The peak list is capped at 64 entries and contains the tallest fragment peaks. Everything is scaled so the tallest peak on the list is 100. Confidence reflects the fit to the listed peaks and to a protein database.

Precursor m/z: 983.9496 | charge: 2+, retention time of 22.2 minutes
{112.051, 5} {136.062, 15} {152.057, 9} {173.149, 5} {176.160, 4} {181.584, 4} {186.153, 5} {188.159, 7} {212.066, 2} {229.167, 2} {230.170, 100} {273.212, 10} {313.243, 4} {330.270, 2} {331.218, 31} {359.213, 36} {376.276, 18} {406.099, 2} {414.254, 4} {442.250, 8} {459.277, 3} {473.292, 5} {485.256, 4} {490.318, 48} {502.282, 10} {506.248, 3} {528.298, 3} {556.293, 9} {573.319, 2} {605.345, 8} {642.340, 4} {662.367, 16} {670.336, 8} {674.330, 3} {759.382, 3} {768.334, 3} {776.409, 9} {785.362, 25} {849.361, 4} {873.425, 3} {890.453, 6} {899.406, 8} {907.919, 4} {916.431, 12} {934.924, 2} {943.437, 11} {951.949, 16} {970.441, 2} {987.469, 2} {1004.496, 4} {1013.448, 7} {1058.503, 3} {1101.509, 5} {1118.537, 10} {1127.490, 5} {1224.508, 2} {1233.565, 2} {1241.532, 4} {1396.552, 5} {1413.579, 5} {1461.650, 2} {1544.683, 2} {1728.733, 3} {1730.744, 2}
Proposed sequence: [+229.1629]-EM[+15.9949]NNDNNNNGDNK[+229.1629] (prob. 0.99)
PTMs: a TMT 6/10/11-plex tag on the N-terminus, oxidation on M2 and a TMT 6/10/11-plex tag on K13; Calculated monoisotopic mass: 1965.8852 Da; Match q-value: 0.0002; Protein: RNA helicase (PF3D7_0209800, Q9TY94); Protein's organism: Plasmodium falciparum; Measured neutral mass: 1965.885 Da; Residues whose order the peaks leave open: none
Assigned peaks:
230.170	tag ion
490.318	y2+
359.213	b1+
331.218	a1+
785.362	b5-CH4SO+
376.276	y1+
662.367	y4+
951.949	precursor-CH4SO++
1118.537	y8+
556.293	b3-CH4SO+
776.409	y5+
670.336	b4-CH4SO+
442.250	b2-CH4SO+
899.406	b6-CH4SO+
605.345	y3+
1013.448	b7-CH4SO+
890.453	y6+
473.292	y2-NH3+
1101.509	y8-NH3+
1127.490	b8-CH4SO+
1413.579	b11-CH4SO+
1004.496	y7+
1241.532	b9-CH4SO+
849.361	b5+
873.425	y6-NH3+
506.248	b2+
759.382	y5-NH3+
1544.683	y12-CH4SO+
987.469	y7-NH3+
1233.565	y9+
1461.650	y11+

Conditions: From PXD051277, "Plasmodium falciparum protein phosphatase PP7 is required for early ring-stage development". Species: Plasmodium falciparum 3D7. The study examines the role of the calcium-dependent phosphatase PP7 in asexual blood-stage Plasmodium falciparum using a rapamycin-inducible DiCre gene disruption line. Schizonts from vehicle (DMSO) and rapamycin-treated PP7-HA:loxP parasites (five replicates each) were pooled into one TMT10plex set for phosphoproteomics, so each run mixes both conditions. Sample details: strain: 3D7 DiCre PP7-HA:loxP; material: schizonts (saponin-lysed parasite pellet); medium: RPMI 1640 with Albumax II in human erythrocytes; extract: SMOAC phosphopeptide enrichment, basic reversed-phase fractionation; tmt channels: vehicle (DMSO) vs rapamycin-induced PP7 disruption, 5 each; fraction: fraction 4. For digestion, trypsin was used. The measurements used Orbitrap Eclipse as the mass spectrometer and HCD for fragmentation.